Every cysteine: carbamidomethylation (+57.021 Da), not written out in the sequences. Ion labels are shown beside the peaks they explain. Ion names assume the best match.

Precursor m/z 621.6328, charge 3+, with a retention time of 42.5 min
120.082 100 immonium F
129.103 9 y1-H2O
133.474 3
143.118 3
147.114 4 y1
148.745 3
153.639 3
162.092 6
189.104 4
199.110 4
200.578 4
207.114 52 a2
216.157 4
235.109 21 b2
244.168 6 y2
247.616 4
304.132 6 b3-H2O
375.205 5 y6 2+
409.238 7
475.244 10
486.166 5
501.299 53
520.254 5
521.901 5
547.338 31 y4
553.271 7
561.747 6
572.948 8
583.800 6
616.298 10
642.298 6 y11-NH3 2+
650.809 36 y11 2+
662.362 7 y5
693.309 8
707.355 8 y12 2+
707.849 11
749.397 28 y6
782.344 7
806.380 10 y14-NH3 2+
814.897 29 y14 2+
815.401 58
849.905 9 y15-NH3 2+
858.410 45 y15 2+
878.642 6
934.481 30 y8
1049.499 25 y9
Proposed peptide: FSSQIHNN[Deamidated]GQSDFRPK
Posterior probability: 98%
Molecular formula: C80H119N25O27
Calculated mass: 1861.8707 Da
Share of listed intensity explained: 65%
Protein's organism: Homo sapiens
Observed mass: 1861.877 Da
Order not shown by the fragments: S3-Q4, H6-N7, G9-Q10, F13-R14

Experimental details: Sample: Homo sapiens. Recorded for this sample: strain: MDA-MB-231 parental; material: conditioned medium (secretome); treatment: hypoxia (1% oxygen); time: 24 h; medium: serum-free DMEM; method: label-free. The digest was prepared with trypsin. Tandem mass spectra were obtained by HCD.